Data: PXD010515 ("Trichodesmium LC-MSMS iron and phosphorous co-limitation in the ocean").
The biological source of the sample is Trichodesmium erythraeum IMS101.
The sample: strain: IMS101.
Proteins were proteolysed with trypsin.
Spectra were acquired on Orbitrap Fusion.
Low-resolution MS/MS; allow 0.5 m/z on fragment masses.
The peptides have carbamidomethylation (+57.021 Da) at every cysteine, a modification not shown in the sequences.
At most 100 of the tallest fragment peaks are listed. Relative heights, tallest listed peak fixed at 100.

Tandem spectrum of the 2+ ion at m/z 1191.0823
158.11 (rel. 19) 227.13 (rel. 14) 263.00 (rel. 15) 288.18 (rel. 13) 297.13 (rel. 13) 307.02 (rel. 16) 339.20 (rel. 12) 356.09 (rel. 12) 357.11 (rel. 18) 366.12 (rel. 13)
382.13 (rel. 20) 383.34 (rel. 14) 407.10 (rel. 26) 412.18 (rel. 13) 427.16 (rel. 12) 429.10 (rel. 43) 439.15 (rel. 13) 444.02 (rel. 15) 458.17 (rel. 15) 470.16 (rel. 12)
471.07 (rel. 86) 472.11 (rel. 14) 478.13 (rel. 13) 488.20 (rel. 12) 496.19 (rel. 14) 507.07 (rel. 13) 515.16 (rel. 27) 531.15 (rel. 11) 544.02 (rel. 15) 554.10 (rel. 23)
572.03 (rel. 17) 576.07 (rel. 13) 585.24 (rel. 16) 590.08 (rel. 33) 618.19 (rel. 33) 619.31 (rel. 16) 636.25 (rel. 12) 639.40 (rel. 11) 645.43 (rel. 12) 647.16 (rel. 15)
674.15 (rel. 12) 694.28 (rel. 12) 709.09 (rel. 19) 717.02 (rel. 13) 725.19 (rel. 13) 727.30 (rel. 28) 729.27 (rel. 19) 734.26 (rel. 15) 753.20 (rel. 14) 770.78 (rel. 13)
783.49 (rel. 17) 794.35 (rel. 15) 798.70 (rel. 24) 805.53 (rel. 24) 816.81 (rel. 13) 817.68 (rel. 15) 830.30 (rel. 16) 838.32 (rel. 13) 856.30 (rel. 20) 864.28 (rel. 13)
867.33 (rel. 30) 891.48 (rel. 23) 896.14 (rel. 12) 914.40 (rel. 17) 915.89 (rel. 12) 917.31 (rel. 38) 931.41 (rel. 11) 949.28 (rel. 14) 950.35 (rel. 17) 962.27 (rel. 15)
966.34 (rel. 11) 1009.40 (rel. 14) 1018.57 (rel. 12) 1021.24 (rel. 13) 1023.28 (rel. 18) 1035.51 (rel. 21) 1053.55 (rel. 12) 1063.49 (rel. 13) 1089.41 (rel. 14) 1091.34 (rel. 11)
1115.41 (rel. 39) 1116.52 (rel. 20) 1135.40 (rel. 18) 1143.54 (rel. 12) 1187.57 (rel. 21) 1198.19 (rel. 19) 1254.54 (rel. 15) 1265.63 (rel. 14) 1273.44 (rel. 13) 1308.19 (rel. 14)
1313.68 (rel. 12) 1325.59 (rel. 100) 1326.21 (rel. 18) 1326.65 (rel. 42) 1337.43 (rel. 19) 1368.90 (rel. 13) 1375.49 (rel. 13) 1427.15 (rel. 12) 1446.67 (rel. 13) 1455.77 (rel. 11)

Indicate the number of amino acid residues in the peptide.
Its length is 20 residues.

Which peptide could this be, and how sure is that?
[-17.0265]-QPM[+15.9949]DFYFKPIPSGFPDNILR
Estimated probability: 0.99
Also possible: n/a

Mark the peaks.
288.18  y2
356.09  b3
471.07  b4
472.11  b4 isotope
515.16  y4
590.08  a5
618.19  b5
619.31  b5 isotope
727.30  y6
753.20  a6
914.40  y8-NH3
931.41  y8
1018.57  y9
1115.41  y10
1116.52  y10 isotope
1135.40  b9-H2O
1325.59  y12

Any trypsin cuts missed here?
None.

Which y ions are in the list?
y2, y4, y6, y8, y9, y10 and y12.

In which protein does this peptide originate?
N-acyl-D-glucosamine 2-epimerase (Tery_5018, Q10UZ4), residues 536 to 555.